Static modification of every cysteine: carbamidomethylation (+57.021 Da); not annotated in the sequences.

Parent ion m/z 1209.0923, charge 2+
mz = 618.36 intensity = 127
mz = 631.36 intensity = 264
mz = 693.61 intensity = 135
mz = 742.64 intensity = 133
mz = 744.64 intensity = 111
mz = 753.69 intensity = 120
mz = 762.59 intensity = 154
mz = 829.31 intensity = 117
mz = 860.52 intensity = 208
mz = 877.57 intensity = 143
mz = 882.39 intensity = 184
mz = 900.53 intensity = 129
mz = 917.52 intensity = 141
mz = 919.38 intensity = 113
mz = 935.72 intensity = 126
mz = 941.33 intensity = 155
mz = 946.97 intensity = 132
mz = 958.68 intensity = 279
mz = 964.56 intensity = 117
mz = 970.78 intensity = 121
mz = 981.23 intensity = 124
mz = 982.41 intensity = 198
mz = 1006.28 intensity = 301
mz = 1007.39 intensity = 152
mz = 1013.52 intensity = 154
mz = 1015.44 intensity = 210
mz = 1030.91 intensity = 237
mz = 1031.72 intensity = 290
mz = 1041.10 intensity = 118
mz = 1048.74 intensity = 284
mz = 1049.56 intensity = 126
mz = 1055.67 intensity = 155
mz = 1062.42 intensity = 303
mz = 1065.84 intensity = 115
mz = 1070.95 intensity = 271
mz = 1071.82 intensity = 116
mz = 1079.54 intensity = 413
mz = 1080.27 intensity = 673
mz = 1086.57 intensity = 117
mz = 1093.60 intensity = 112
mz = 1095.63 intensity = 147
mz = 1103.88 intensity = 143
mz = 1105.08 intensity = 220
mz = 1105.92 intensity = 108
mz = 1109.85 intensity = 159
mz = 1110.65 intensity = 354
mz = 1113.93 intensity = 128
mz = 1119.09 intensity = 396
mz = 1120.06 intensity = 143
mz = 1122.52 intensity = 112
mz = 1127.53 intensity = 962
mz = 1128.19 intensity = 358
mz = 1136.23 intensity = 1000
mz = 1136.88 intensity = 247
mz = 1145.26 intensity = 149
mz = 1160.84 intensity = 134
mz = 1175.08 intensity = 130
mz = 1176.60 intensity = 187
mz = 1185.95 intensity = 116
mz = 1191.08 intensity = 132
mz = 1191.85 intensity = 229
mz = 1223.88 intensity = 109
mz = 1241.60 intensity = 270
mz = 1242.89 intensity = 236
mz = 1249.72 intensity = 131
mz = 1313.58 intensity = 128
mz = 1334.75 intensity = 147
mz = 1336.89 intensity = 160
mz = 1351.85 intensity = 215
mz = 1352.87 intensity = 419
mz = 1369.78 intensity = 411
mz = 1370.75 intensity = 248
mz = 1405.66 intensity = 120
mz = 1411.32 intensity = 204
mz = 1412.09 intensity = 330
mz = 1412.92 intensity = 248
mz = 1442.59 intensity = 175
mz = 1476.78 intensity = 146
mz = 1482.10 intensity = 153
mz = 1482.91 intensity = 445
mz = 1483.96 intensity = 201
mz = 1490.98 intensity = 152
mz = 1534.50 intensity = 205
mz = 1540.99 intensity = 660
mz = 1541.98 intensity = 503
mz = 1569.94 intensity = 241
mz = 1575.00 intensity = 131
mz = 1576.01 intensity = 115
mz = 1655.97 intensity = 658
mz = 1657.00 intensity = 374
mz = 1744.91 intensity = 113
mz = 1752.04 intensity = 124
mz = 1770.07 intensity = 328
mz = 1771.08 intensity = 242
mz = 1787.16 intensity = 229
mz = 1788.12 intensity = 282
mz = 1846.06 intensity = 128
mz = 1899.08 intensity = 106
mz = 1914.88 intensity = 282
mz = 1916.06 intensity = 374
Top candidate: LNQYESSLIQK[+8.0142]VEDMQNELQ
Confidence in the match: 99%
Alternative assignments: none close
Mods: a heavy SILAC label on K11 | Elemental formula: C96[13C]6H165N25[15N]2O38S | Theoretical neutral mass: 2416.1672 Da | Bonds covered: 9 of 19 | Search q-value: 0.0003 | Protein: N5-carboxyaminoimidazole ribonucleotide mutase (purE, A0A0H3K7Y1) | Protein's organism: Staphylococcus aureus | Measured neutral mass: 2416.170 Da
Peak assignments:
1136.23,b19++
1540.99,b13
1655.97,b14
1541.98,b13 iso1
1482.91,y12
1369.78,y11
1657.00,b14 iso1
1770.07,y15
1031.72,b9-NH3 or y17++
1048.74,b9
1788.12,b15 iso1
1241.60,y10
631.36,y5 or b5-NH3
1370.75,y11 iso1
1771.08,y15 iso1
1787.16,b15
860.52,y7-NH3
1483.96,y12 iso1
762.59,y6
877.57,y7
917.52,b8-H2O
935.72,b8
1049.56,b9 iso1
1752.04,y15-H2O
1899.08,y16

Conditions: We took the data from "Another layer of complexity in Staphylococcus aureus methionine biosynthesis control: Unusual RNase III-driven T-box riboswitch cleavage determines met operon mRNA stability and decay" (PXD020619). This one is from Staphylococcus aureus subsp. aureus str. Newman. Digestion: trypsin. Method used for fragmentation: CID. MS2 resolution: low (0.5 m/z tolerance).